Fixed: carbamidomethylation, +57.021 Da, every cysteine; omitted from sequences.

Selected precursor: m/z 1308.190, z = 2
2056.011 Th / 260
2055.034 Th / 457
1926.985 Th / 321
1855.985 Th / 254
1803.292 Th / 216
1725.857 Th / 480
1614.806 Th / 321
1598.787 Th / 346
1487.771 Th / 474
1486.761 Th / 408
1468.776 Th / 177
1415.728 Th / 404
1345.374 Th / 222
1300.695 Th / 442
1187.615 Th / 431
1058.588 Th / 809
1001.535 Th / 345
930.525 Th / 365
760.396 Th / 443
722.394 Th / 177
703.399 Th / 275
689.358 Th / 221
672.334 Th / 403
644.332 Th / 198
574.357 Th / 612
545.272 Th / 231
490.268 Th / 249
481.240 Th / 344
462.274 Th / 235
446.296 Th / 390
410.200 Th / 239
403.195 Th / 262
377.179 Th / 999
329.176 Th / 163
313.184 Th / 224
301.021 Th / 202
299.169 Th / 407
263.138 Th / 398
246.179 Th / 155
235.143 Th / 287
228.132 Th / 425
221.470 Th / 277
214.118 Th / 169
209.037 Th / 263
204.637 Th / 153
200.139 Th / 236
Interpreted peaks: 246.179 -> y2+, 446.296 -> y4+, 574.357 -> y6+, 703.399 -> y7+, 930.525 -> y9+, 1058.588 -> y11+, 1187.615 -> y12+, 1300.695 -> y13+, 1415.728 -> y14+, 1486.761 -> y15+, 1855.985 -> y18+, 1926.985 -> y19+, 2055.034 -> y21+, 263.138 -> b2+, 377.179 -> b3+, 490.268 -> b4+, 689.358 -> b7+, 760.396 -> b8+, 1001.535 -> b10+, 1614.806 -> b16+, 1468.776 -> y15-H2O+, 1725.857 -> y17-NH3+, 672.334 -> b7-NH3+, 235.143 -> a2+, 200.139 -> internal NL-CO, 214.118 -> internal VN, 228.132 -> internal NL, 299.169 -> internal NLA, 313.184 -> internal ALQ, 1487.771 -> y15+ isotope
Proposed peptides: {"YVNLAGAALQQADLEGANLEGASLVK": "high, 90%"}
Modifications: none
Elemental formula: C114H187N31O39
Calculated mass: 2614.3602 Da
Explained intensity: 75%
Bond coverage: 18 of 25
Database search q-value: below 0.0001
Species: Nitrospira moscoviensis
Stretches of unproven order: Y1-V2, G6-A7, L9-Q10, N18-L19, G21-A22, S23-L24, V25-K26

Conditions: Species sampled: Nitrospira moscoviensis. Sample conditions: run type: fraction series; strain: M-1; genome: NZ_CP011801.1; material: cells; medium: NOB mineral salts medium with nitrite; setting: membrane bioreactor, steady state; extract: soluble protein fraction, high pH reversed-phase fractionated; fraction: high pH fraction 6. The proteins underwent trypsin digestion. Mass spectrometer used: Q Exactive.